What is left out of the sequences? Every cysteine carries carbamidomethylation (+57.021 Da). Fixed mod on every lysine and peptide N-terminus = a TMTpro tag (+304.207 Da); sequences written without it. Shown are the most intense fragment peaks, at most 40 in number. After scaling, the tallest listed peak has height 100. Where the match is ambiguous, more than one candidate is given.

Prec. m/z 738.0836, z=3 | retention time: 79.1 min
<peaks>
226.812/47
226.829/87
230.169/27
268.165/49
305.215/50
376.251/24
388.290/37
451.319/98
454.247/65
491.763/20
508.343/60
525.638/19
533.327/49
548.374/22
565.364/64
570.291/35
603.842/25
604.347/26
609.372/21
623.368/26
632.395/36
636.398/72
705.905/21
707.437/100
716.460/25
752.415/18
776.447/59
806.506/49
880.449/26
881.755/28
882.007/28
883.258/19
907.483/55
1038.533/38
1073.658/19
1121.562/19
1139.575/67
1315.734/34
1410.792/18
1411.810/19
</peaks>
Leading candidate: EVVQM[+15.9949]MTPAVVAANK
Reliability: 0.99
Modified residues: oxidation on M5
Mass error: +1.7 ppm
Matched intensity: 48%
Organism: Bdellovibrio bacteriovorus
Observed mass: 2211.229 Da
Ion assignments:
- internal PAV, 268.165
- cleaved tag, 305.215
- y1, 451.319
- b2, 533.327
- y2, 565.364
- b3, 632.395
- y3, 636.398
- y4, 707.437
- y5, 806.506
- b5, 907.483
- b6, 1038.533
- y8, 1073.658
- b7-H2O, 1121.562
- b7, 1139.575

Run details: Sampled organism(s): Bdellovibrio bacteriovorus HD100. The sample: strain: HD100 and K-12 MG1655; material: cell pellet; genotype: wild type; medium: Ca/HEPES buffer. Proteins were cut into peptides with trypsin. What were the spectra measured on? Orbitrap Fusion Lumos.